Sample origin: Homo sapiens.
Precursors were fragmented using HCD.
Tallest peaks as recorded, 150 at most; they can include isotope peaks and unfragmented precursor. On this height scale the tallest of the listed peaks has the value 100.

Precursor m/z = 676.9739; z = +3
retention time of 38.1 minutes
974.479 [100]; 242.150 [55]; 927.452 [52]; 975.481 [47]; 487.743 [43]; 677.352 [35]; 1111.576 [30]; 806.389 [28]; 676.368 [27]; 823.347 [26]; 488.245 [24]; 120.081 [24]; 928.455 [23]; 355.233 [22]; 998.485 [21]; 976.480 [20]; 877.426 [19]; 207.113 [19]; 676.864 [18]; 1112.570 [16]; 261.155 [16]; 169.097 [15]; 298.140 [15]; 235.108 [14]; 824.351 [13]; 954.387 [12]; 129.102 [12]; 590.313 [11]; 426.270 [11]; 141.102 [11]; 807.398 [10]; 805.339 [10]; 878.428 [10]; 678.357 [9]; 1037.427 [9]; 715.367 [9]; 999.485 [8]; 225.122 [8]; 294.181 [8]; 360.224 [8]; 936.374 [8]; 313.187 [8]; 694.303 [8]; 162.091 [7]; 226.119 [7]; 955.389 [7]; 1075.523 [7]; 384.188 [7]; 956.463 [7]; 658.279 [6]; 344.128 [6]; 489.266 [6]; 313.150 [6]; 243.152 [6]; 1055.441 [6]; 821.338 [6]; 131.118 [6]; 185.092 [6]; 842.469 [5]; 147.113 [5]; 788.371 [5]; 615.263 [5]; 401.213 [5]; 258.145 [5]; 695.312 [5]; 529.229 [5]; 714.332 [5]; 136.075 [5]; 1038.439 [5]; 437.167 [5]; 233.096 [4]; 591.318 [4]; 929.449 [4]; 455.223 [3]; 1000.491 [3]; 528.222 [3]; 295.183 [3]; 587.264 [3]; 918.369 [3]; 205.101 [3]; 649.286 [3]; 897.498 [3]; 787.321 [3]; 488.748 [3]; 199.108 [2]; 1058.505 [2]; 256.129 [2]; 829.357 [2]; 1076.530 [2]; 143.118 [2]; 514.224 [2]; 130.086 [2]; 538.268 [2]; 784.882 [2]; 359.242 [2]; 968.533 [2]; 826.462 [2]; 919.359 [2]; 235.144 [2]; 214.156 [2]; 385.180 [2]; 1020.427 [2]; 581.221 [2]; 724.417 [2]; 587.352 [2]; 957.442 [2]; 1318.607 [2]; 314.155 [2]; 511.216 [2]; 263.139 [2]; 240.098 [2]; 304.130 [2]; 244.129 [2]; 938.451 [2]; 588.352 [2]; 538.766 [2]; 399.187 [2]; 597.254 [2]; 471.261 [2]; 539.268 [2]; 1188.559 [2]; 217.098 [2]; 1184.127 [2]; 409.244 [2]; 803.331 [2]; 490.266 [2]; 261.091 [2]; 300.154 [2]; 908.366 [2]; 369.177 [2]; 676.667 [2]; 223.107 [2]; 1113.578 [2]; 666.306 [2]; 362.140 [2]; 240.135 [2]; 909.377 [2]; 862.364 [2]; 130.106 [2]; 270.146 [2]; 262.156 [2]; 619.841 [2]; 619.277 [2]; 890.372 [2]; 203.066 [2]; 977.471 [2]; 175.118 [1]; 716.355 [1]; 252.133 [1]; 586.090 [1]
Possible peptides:
#1 FSSDSGIEMTPAESTEVNK [very strong]
Theoretical neutral mass: 2027.8994 Da
Precursor error: +0.2 ppm
Intensity explained: 55%
Bonds covered: 14 of 18
From protein: Reticulon-1 (RTN1, Q16799)
Neutral mass: 2027.900 Da
Residues whose order the peaks leave open: F1-S2, S3-D4, S5-G6, E13-S14
Ion assignments: 147.113 is y1, 261.155 is y2, 360.224 is y3, 489.266 is y4, 590.313 is y5, 806.389 is y7, 877.426 is y8, 974.479 is y9, 487.743 is y9++, 1075.523 is y10, 538.268 is y10++, 235.108 is b2, 437.167 is b4, 581.221 is b6, 694.303 is b7, 823.347 is b8, 954.387 is b9, 1055.441 is b10, 129.102 is y1-H2O, 130.086 is y1-NH3, 244.129 is y2-NH3, 471.261 is y4-H2O, 788.371 is y7-H2O, 956.463 is y9-H2O, 1058.505 is y10-NH3, 1188.559 is y11-H2O, 217.098 is b2-H2O, 304.130 is b3-H2O, 805.339 is b8-H2O, 936.374 is b9-H2O, 1037.427 is b10-H2O, 207.113 is a2, 666.306 is a7, 141.102 is internal PA-CO, 169.097 is internal PA, 199.108 is internal TP, 203.066 is internal SD, 205.101 is internal MT-CO, 233.096 is internal MT, 240.135 is internal SGI-H2O, 252.133 is internal TPA-H2O, 258.145 is internal SGI, 261.091 is internal EM, 270.146 is internal TPA, 298.140 is internal PAE, 300.154 is internal GIE, 344.128 is internal EMT-H2O, 362.140 is internal EMT, 399.187 is internal TPAE, 615.263 is internal PAESTE, 120.081 is imm F, 130.106 is y1-H2O iso1, 262.156 is y2 iso1, 488.245 is y9++ iso1, 488.748 is y9++ iso2, 490.266 is y4 iso1, 538.766 is y10++ iso1, 539.268 is y10++ iso2, 591.318 is y5 iso1, 695.312 is b7 iso1, 807.398 is y7 iso1, 824.351 is b8 iso1, 878.428 is y8 iso1, 955.389 is b9 iso1, 975.481 is y9 iso1, 976.480 is y9 iso2, 1038.439 is b10-H2O iso1, 1076.530 is y10 iso1